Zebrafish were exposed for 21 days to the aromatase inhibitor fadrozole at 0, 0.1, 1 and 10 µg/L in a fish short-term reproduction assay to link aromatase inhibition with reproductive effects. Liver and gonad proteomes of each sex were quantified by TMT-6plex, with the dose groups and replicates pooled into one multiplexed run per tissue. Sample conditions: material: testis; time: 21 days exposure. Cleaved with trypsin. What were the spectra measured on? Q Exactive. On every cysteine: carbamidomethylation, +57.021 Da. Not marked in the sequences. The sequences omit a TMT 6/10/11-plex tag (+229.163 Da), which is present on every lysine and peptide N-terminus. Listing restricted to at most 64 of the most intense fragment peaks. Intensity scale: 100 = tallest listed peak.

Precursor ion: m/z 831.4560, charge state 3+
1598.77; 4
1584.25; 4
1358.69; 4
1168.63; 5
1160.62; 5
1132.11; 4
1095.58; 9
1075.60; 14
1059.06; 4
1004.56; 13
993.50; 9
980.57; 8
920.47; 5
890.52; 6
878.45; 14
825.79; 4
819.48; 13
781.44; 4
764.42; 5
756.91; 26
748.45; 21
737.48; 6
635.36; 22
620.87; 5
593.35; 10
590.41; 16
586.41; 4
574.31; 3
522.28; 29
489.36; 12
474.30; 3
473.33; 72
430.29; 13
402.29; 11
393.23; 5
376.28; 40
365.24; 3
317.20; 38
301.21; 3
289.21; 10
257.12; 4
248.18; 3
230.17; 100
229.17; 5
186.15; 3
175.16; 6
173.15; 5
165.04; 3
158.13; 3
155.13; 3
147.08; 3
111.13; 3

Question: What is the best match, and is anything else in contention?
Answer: SIYGNKFEDENFTLK (prob. 99%)

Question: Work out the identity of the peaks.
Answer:
m/z 230.17: cleaved tag
m/z 376.28: y1
m/z 317.20: b1
m/z 756.91: b9++
m/z 590.41: y3
m/z 878.45: b11++
m/z 430.29: b2
m/z 489.36: y2
m/z 402.29: a2
m/z 593.35: b3
m/z 289.21: a1
m/z 1095.58: y7
m/z 993.50: b13-H2O++
m/z 980.57: y6
m/z 737.48: y4
m/z 764.42: b5
m/z 825.79: precursor-NH3+++
m/z 1059.06: b14++

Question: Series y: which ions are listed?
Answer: y1, y2, y3, y4, y6 and y7.